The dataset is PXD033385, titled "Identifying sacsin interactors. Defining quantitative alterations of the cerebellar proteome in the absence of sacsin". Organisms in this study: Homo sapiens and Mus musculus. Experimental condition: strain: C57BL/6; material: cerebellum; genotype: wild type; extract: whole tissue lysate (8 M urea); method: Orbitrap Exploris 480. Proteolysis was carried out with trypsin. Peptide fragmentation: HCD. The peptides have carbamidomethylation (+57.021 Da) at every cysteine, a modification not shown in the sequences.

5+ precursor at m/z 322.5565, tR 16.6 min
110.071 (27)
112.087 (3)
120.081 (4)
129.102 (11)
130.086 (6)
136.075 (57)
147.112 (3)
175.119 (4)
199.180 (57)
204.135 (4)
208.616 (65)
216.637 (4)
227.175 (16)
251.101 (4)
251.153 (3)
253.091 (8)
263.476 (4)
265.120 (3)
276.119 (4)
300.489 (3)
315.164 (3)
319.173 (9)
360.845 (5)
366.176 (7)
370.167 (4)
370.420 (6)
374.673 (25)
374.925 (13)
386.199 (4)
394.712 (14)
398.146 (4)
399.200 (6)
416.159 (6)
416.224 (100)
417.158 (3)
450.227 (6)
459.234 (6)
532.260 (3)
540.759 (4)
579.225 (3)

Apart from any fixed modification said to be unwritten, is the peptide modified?
Nope.

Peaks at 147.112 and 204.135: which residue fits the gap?
The observed gap, 57.023, agrees with the residue mass of glycine (G), 57.021.

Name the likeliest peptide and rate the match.
IHDYYEHRYQGK (0.99)

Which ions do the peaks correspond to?
147.112: y1
204.135: y2
394.712: y6++
263.476: y6+++
459.234: y7++
540.759: y8++
360.845: y8+++
251.153: b2
366.176: b3
265.120: b4++
129.102: y1-H2O
130.086: y1-NH3
315.164: y3-NH3
386.199: y6-NH3++
450.227: y7-H2O++
532.260: y8-NH3++
110.071: imm(H)
112.087: imm(R-NH3)
136.075: imm(Y)

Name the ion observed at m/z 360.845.
m/z 360.845 is identified as y8+++, representing the last 8 residues (YEHRYQGK), charge 3+.

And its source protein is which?
Potassium/sodium hyperpolarization-activated cyclic nucleotide-gated channel 1 (HCN1, O60741, Homo sapiens), residues 431 to 442; the same sequence is also encoded elsewhere (other genes: 5).

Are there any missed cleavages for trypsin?
1, namely after R8.

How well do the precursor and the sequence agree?
The theoretical m/z is 322.5569, which gives an error of -1.2 ppm.